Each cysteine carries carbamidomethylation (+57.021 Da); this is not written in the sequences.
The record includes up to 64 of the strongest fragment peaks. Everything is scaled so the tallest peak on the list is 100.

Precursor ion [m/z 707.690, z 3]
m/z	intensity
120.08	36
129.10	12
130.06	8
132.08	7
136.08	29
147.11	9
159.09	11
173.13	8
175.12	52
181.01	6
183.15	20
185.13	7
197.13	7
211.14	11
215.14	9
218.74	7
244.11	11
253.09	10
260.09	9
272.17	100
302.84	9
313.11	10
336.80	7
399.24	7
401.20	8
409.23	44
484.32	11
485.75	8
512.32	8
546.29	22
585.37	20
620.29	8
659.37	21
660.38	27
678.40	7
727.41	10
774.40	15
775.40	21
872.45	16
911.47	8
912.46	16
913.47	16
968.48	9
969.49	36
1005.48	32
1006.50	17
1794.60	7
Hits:
- RELLSQYDFPGDDTPVIR, 0.99
Mods: none; Formula: C94H145N25O31; Calculated monoisotopic mass: 2120.0538 Da; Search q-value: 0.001; Protein match: Elongation factor Tu (tufB, B4F1I0); Protein positions: 155-172; Measured neutral mass: 2120.048 Da; Specificity: one end was not made by the enzyme
Marked peaks: 120.08 (imm(F)), 136.08 (imm(Y)), 175.12 (y1), 399.24 (b3), 484.32 (y4), 512.32 (b4), 585.37 (y5), 727.41 (b6), 872.45 (y8), 969.49 (y9)

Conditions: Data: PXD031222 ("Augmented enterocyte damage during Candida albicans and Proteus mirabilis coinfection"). Organisms in this study: Candida albicans and Proteus mirabilis HI4320. Conditions of this sample: strain: HI4320; medium: KBM cell culture medium; treatment: none (unconditioned medium); time: 5 h. The peptides result from digestion with trypsin. Data acquired on Q Exactive HF.